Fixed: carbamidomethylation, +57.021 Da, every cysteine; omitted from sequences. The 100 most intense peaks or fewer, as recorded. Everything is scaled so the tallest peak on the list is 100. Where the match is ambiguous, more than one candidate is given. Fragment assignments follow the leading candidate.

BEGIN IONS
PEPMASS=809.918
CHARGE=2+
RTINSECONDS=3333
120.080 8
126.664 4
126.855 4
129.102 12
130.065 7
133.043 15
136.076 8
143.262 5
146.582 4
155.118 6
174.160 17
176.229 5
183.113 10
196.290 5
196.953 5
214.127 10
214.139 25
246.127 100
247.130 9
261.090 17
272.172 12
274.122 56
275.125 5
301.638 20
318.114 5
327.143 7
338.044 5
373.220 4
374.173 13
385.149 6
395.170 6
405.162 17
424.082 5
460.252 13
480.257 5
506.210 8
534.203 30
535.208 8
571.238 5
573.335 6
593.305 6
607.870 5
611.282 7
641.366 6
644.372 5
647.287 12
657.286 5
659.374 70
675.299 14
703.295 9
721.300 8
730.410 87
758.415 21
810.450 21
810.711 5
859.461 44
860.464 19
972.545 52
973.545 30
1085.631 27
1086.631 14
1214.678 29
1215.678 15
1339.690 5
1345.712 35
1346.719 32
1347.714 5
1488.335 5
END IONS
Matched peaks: 272.172 y_2, 373.220 y_3, 460.252 y_4, 573.335 y_5, 644.372 y_6, 758.415 y_7, 859.461 y_8, 972.545 y_9, 1085.631 y_10, 1214.678 y_11, 1345.712 y_12, 274.122 b_2, 405.162 b_3, 534.203 b_4, 647.287 b_5, 133.043 a_1, 246.127 a_2, 506.210 a_4, 261.090 int. ME, 374.173 int. IME, 247.130 a_2 isotope, 275.125 b_2 isotope, 535.208 b_4 isotope, 860.464 y_8 isotope, 973.545 y_9 isotope, 1086.631 y_10 isotope, 1215.678 y_11 isotope, 1346.719 y_12 isotope, 1347.714 y_12 2nd isotope
First choice: CIMEILTNAISTPR
Confidence in the match: 0.85
Lower-ranked matches: CIMEILTNALSTPR (0.15)
Formula: C68H119N19O22S2; Calculated monoisotopic mass: 1617.8218 Da; Bonds covered: 11 of 13; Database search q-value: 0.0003; Measured neutral mass: 1617.821 Da; Residues whose order the peaks leave open: C1-I2, P13-R14

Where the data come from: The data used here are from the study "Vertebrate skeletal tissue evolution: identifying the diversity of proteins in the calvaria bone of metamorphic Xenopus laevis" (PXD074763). Sample: Xenopus laevis. Conditions of this sample: material: calvaria bone (frontoparietal); time: stage NF60 (metamorphic tadpole). The digesting enzyme was trypsin. Precursors were fragmented using HCD; instrument: Q Exactive HF-X.